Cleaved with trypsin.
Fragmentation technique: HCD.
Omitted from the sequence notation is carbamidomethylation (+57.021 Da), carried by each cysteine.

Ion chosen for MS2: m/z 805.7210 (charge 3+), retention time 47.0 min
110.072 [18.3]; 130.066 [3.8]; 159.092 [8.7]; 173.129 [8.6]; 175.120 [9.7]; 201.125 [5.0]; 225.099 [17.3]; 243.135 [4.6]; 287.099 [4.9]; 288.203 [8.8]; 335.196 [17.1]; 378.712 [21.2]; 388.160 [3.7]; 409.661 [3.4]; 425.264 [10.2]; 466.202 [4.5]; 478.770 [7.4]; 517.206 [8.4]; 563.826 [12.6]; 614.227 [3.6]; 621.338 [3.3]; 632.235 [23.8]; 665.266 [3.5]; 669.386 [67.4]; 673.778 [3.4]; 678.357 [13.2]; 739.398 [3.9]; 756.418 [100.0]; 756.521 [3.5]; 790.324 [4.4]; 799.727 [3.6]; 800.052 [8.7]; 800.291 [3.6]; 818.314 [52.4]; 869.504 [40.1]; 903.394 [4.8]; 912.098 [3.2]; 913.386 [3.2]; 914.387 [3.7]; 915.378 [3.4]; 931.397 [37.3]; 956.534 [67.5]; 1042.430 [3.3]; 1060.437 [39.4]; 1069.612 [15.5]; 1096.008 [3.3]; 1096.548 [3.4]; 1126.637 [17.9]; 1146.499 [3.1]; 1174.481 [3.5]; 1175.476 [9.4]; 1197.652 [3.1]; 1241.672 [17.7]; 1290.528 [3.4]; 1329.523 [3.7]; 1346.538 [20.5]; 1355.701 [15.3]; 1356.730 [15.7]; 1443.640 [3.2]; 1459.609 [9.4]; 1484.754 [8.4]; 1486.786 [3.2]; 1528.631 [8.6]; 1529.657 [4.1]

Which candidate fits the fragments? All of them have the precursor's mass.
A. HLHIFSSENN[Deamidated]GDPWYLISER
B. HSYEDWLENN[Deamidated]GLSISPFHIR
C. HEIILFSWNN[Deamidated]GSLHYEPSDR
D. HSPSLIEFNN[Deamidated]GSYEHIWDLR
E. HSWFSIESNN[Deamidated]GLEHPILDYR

Candidate B.

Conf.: almost certain
Explained peaks:
756.418 y6
956.534 y8
669.386 y5
818.314 b6
869.504 y7
1060.437 b8
931.397 b7
632.235 b5
378.712 y6^2
1346.538 b11
110.072 immonium H
1126.637 y10
1241.672 y11
225.099 b2
335.196 y5^2
1069.612 y9
1355.701 y12
678.357 y12^2
563.826 y10^2
425.264 y3
175.120 y1
1459.609 b12
288.203 y2
800.052 precursor-17^3
159.092 immonium W
173.129 int LS-28
1528.631 b13-18
517.206 b4
1484.754 y13
478.770 y8^2
201.125 int LS
287.099 int NN[Deamidated]G
243.135 int LE
466.202 b7^2
739.398 y6-17
1329.523 b11-17
388.160 b3
614.227 b5-18
800.291 b6-18
1174.481 b9
673.778 b11^2
409.661 b6^2
1042.430 b8-18
621.338 y11^2
913.386 b7-18